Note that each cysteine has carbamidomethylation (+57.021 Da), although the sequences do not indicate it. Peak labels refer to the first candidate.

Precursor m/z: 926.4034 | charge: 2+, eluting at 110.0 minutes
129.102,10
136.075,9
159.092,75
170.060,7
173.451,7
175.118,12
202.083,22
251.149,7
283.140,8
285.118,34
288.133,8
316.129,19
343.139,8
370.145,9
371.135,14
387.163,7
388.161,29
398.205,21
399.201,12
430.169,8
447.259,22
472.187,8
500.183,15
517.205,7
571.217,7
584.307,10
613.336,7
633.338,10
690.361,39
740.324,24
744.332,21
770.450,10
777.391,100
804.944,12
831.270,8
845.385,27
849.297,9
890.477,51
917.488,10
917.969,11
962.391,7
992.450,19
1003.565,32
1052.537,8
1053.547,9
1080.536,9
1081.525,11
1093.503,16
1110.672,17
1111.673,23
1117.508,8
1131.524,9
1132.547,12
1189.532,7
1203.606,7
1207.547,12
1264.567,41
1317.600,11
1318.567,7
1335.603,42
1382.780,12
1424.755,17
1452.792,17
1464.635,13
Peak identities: imm W 159.092; y12 1335.603; y11 1264.567; y2 285.118; b3 388.161; y7 845.385; b2 202.083; y6 744.332; y3 398.205; y8 992.450; WE internal 316.129; y9 1093.503; b4-NH3 500.183; b3-NH3 371.135; y13 1464.635; y10 1207.547; y12-H2O 1317.600; y5 584.307; WE-CO internal 288.133; LH internal 251.149; b4 517.205; b5-NH3 571.217; y12-NH3 1318.567; y10-H2O 1189.532
Putative IDs:
1) SNWEAGNTFTCSVLHE, almost certain, 99%
Mods: only the fixed ones
Explained intensity: 44%
Bond coverage: 12 of 15
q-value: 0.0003
Stretches of unproven order: S1-N2, S12-V13, H15-E16

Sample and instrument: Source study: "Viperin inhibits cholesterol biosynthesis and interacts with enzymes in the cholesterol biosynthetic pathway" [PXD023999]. Species: Homo sapiens. The study asks how the antiviral protein viperin affects cholesterol biosynthesis and which proteins it binds. FLAG-tagged viperin or empty vector was expressed in HEK293T cells, and anti-FLAG immunoprecipitates were analysed by label-free proteomics in triplicate to define the viperin interactome. Enzyme used for proteolysis: trypsin. The instrument in this experiment was Orbitrap Fusion; ions were fragmented by HCD.